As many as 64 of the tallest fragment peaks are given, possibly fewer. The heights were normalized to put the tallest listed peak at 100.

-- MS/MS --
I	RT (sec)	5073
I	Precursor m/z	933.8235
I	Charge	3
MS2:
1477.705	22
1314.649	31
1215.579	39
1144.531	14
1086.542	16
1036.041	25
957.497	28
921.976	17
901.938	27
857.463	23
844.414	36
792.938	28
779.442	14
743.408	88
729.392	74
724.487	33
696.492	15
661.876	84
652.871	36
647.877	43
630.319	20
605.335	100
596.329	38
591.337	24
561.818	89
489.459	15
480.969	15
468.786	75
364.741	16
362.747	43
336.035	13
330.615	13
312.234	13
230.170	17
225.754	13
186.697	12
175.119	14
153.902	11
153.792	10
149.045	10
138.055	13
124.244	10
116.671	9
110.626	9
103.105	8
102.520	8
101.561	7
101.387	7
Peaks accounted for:
- y(1), 175.119
- cleaved tag, 230.170
- b(2)²⁺, 362.747
- b(4)²⁺, 468.786
- b(6)²⁺, 561.818
- b(7)-H2O²⁺, 596.329
- b(7)²⁺, 605.335
- y(6), 630.319
- b(8)-H2O²⁺, 652.871
- b(8)²⁺, 661.876
- a(2), 696.492
- b(2), 724.487
- y(7), 729.392
- b(9)²⁺, 743.408
- b(10)²⁺, 792.938
- y(8), 844.414
- b(11)²⁺, 857.463
- b(12)²⁺, 921.976
- y(9), 957.497
- b(14)²⁺, 1036.041
- y(10), 1086.542
- y(11), 1215.579
- y(12), 1314.649
- y(13), 1477.705
Leading candidate: [TMT6plex]-K[TMT6plex]HPDADSLYVEEIDVGETAPR 0.99
PTMs: a TMT 6/10/11-plex tag on the N-terminus and a TMT 6/10/11-plex tag on K1
Molecular formula: C117[13C]8H197N29[15N]2O41
Precursor error: -0.2 ppm
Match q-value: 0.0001
Source protein: tRNA-binding domain-containing protein (AIMP1, A0ABI7ZJ97)
Organism: Felis catus
Neutral mass: 2798.449 Da
Residues whose order the peaks leave open: K1-H2, P3-D4, A5-D6, G16-P20

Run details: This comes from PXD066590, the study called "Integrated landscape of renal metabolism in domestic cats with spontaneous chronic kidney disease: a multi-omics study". Material from Felis catus was analysed. Protein digestion was performed with trypsin. Instrument: Orbitrap Fusion Lumos.